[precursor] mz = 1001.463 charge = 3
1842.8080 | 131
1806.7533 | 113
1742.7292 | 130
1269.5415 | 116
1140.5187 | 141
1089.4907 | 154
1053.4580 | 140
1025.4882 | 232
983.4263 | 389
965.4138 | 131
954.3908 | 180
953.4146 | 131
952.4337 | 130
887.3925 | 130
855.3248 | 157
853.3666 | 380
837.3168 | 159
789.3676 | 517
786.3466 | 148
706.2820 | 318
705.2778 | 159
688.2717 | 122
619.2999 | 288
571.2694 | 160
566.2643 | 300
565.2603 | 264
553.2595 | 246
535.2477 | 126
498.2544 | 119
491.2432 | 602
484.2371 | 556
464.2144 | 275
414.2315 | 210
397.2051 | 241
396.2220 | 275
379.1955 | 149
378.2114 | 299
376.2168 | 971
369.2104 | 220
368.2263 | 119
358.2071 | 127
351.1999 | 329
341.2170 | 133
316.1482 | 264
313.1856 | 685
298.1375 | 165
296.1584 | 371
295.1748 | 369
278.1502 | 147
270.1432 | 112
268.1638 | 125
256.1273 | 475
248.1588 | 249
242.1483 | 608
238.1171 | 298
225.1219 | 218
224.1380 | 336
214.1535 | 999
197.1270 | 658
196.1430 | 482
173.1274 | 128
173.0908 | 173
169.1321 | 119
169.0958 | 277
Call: QLATPASIDSIVSSNGQEDHVSM[+15.9949]GAN[+0.9840]GATK
How sure: 90%
Modified residues: oxidation on M23 and deamidation on N26 | Chemical formula: C122H200N36O50S | Bonds covered: 13 of 29 | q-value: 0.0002 | From protein: Histidine ammonia-lyase (Fjoh_2576, A5FGR0) | Position in protein: 415-444 | Taxon: Flavobacterium johnsoniae | Measured neutral mass: 3001.367 Da
Peaks accounted for:
internal PA 169.0958
internal AT 173.0908
a2 214.1535
b2-H2O 224.1380
b2-NH3 225.1219
internal PAS-H2O 238.1171
b2 242.1483
y2 248.1588
internal PAS 256.1273
internal ATP 270.1432
b3-H2O 295.1748
b3-NH3 296.1584
internal SID-H2O 298.1375
b3 313.1856
internal SID 316.1482
y4-H2O 358.2071
internal PASI 369.2104
y4 376.2168
b4-H2O 396.2220
b4-NH3 397.2051
b4 414.2315
internal PASID 484.2371
y5 491.2432
internal PASIDS 571.2694
y7 619.2999
y9-CH4SO 789.3676
y9 853.3666
y10 952.4337
y19(2+) 953.4146
y11-CH4SO 1025.4882
y21(2+) 1053.4580
y11 1089.4907
y12-CH4SO 1140.5187
y18 1806.7533

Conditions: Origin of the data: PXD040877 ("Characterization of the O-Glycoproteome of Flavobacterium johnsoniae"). The sample was prepared from Flavobacterium johnsoniae UW101. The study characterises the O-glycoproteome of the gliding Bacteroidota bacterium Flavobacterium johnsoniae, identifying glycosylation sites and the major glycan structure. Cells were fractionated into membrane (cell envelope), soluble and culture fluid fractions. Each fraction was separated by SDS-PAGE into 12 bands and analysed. The sample: strain: UW101; material: soluble fraction; extract: SDS-PAGE gel bands, trypsin digest. Proteolytic enzyme: trypsin. Spectra were acquired on Orbitrap Fusion Lumos.